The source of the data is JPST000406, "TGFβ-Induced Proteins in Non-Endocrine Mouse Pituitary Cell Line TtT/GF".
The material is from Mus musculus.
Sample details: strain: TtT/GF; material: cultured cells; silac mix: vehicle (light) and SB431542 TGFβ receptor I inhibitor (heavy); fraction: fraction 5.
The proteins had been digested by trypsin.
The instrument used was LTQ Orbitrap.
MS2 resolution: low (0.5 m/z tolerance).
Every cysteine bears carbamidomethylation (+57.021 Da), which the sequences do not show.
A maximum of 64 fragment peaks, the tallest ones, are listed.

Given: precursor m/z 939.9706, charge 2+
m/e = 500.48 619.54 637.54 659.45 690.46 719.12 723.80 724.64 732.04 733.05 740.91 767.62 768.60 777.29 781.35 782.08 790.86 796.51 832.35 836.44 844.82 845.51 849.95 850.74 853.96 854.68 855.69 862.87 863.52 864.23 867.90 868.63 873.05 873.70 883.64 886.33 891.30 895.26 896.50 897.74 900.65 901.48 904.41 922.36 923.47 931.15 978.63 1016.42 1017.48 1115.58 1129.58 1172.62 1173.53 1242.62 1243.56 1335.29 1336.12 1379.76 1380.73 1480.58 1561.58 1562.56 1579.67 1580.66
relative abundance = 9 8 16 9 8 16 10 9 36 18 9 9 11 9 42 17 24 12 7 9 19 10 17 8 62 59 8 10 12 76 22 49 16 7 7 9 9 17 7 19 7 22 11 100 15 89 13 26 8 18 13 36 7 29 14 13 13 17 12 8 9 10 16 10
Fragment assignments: 500.48 -> y4, 637.54 -> y5 +H, 863.52 -> y7 +LL, 978.63 -> y8 +D, 1115.58 -> y9 +H, 1172.62 -> y10 +G, 853.96 -> y14(2+), 901.48 -> b8, 1016.42 -> b9 +D, 1129.58 -> b10 +L, 1242.62 -> b11 +L, 1379.76 -> b12 +H, 1480.58 -> b13 +T, 1579.67 -> b14 +V, 864.23 -> b15(2+) +F, 619.54 -> y5-18, 883.64 -> b8-18, 931.15 -> prec-18(2+), 1017.48 -> b9 M+1, 1173.53 -> y10 M+1, 1243.56 -> b11 M+1, 1380.73 -> b12 M+1, 1580.66 -> b14 M+1
Putative IDs: {"GDLEEYGHDLLHTVFK[Label:13C(6)]": 0.99}
Mods: a heavy SILAC label on K16; Molecular formula: C79[13C]6H125N21O27; Precursor mass error: +0.6 ppm; Intensity explained: 42%; From protein: Nicotinamide phosphoribosyltransferase (Nampt, Q99KQ4); Protein positions: 448-463